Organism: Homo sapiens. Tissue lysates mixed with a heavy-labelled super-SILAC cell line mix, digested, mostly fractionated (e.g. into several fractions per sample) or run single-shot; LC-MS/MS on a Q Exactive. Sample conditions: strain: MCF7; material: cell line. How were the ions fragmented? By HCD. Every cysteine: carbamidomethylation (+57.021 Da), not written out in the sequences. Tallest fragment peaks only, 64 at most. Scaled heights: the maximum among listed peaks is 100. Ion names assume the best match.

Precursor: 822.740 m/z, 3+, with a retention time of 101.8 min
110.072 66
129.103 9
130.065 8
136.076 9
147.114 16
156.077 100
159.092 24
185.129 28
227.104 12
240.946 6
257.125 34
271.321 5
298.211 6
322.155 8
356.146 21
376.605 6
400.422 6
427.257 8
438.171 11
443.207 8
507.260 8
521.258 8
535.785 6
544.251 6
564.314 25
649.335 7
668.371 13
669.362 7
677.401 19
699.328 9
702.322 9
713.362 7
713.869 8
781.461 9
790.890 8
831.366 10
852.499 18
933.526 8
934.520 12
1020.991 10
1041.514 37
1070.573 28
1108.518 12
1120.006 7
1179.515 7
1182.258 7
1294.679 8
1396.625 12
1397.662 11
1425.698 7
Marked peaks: 156.077 y1 +H; 257.125 y2 +T; 443.207 y3 +W; 544.251 y4 +T; 702.322 y6 +GT; 831.366 y7 +E; 1041.514 y9 +PL; 521.258 y9^2; 1396.625 y12 +PEE; 185.129 b2 +LA; 298.211 b3 +L; 427.257 b4 +E; 564.314 b5 +H; 677.401 b6 +I; 933.526 b8 +QQ; 1070.573 b9 +H; 535.785 b9^2; 1425.698 b12 +PEE; 713.362 b12^2; 227.104 int(PE); 356.146 int(PEE); 110.072 imm H; 159.092 imm W; 713.869 b12^2 M+1
Possible sequences:
1. LALEHIQQHPEEPLEGTTWTH - 99%
Chemical formula: C110H164N30O35; Monoisotopic mass: 2465.1975 Da; Explained intensity: 68%; Backbone bonds with an ion: 14 of 20; Protein match: Lysosomal enzyme trafficking factor (LYSET, Q8N6I4); Position in protein: 69-89; Measured neutral mass: 2465.198 Da; Residues whose order the peaks leave open: L1-A2, P10-E12, P13-L14, G16-T17